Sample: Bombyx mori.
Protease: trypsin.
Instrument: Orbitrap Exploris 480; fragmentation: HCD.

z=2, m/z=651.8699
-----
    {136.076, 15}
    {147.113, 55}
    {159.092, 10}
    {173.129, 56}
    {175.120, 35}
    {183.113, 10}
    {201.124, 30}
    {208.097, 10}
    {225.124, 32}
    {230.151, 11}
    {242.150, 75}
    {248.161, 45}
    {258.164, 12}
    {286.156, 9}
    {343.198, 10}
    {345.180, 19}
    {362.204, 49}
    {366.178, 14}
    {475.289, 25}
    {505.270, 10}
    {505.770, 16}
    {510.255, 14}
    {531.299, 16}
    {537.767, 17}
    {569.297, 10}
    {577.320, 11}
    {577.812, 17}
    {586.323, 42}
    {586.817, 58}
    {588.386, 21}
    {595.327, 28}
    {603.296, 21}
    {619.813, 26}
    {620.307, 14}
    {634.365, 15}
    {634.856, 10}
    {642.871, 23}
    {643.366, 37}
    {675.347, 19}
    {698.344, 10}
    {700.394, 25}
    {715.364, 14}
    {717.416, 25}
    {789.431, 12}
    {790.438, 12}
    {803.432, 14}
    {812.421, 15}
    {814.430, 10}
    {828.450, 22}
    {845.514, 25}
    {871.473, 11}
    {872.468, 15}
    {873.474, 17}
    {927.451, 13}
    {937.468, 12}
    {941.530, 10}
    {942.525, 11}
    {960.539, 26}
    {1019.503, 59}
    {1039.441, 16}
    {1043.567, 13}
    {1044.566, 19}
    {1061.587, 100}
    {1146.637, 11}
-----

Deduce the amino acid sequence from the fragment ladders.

Given a precursor m/z of 651.8699 and a charge of 2+, the neutral mass equals 1301.725 Da.

We read the y series from the C-terminus, starting from water plus a proton (19.018):
y1 147.113: +128.095 = K
y2 248.161: +101.048 = T
y3 362.204: +114.043 = N
y4 475.289: +113.085 = L/I
y6 717.416: +242.127 = perhaps E + L/I, or K + N (order unknown)
y7 845.514: +128.098 = K
y8 960.539: +115.025 = D
y9 1061.587: +101.048 = T
From: last y ion; to: whole peptide (MH+); difference: 241.15 = perhaps L/I + Q (order unknown)

We read the b series from the N-terminus, starting from a proton (1.007):
b2 242.150: +241.143 = perhaps L/I + Q (order unknown)
b3 343.198: +101.048 = T
b5 586.323: +243.125 = perhaps D + K, or R + S (order unknown)
b6 715.364: +129.041 = E
b7 828.450: +113.086 = L/I
b8 941.530: +113.080 = L/I
End of the b ladder to MH+ - H2O: 343.19 = a gap of unknown composition

Together the steps give <gap 241.143>TDKELLNTK, with each open stretch written as its mass. Each L may be isoleucine.

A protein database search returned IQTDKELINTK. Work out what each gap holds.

IQ weighs 241.143, for the gap of 241.143.
Whole peptide: calculated 1301.719 Da, measured 1301.725.

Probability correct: 0.99
What each peak is: 147.11 -> y1; 225.12 -> b2-NH3; 230.15 -> y2-H2O; 242.15 -> b2; 248.16 -> y2; 343.20 -> b3; 345.18 -> y3-NH3; 362.20 -> y3; 475.29 -> y4; 531.30 -> y9(2+); 569.30 -> b5-NH3; 586.32 -> b5; 586.82 -> y10-NH3(2+); 595.33 -> y10(2+); 698.34 -> b6-NH3; 700.39 -> y6-NH3; 715.36 -> b6; 717.42 -> y6; 828.45 -> b7; 845.51 -> y7; 941.53 -> b8; 942.53 -> y8-H2O; 960.54 -> y8; 1043.57 -> y9-H2O; 1044.57 -> y9-NH3; 1061.59 -> y9